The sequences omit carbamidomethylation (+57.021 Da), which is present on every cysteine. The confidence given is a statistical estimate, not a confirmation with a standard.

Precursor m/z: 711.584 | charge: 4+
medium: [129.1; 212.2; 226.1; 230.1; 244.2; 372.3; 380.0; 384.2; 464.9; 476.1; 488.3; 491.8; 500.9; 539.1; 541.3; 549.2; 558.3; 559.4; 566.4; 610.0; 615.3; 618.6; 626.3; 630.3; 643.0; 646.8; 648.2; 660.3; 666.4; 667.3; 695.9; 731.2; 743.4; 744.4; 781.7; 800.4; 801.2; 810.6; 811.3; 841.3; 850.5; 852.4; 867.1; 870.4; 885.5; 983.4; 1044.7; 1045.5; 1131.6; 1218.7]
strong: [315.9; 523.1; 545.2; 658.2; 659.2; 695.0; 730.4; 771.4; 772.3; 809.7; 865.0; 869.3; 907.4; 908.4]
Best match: DRFGS(ph)LINDQGTAGLSSHGGSFAAQNR
Assignment confidence: confident, 99%
Lower-ranked matches: none close
Chemical formula: C115H180N39O44P
Monoisotopic mass: 2842.2784 Da
Explained intensity: 61%
Bonds covered: 14 of 26
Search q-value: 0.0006
Protein match: Nitrogen permease reactivator protein (NPR1, P22211)
Organism: Saccharomyces cerevisiae
Measured neutral mass: 2842.307 Da
Order taken from the database: D1-G4, S5-I7, D9-Q10, G11-T12, G20-F22, A24-R27
Fragment ions:
- y(4), 488.3
- y(5) +A, 559.4
- y(8) +GSF, 850.5
- y(9) +G, 907.4
- y(10)^2 +H, 523.1
- y(11) +S, 1131.6
- y(11)^2, 566.4
- y(12) +S, 1218.7
- y(12)^2, 610.0
- y(13)^2 +L, 666.4
- y(14)^2 +G, 695.0
- y(15)^2 +A, 730.4
- y(17)^2 +GT, 809.7
- b(4), 476.1
- b(7) +S(ph)LI, 869.3
- b(8) +N, 983.4
- b(5)-H3PO4, 545.2
- b(5)-NH3, 626.3
- b(6)-H3PO4, 658.2
- b(7)-H3PO4, 771.4
- b(8)-H3PO4, 885.5
- b(9)-H3PO4^2, 500.9
- a(2), 244.2
- y(21)^2 or y(10), 1044.7
- b(6)-H3PO4 13C, 659.2
- b(7)-H3PO4 13C, 772.3
- b(7) 13C, 870.4
- y(9) 13C, 908.4

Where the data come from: The sample under study is from Saccharomyces cerevisiae. The peptides come from proteins digested with trypsin. Data acquired on Orbitrap Fusion Lumos. Low-resolution MS/MS; allow 0.5 m/z on fragment masses.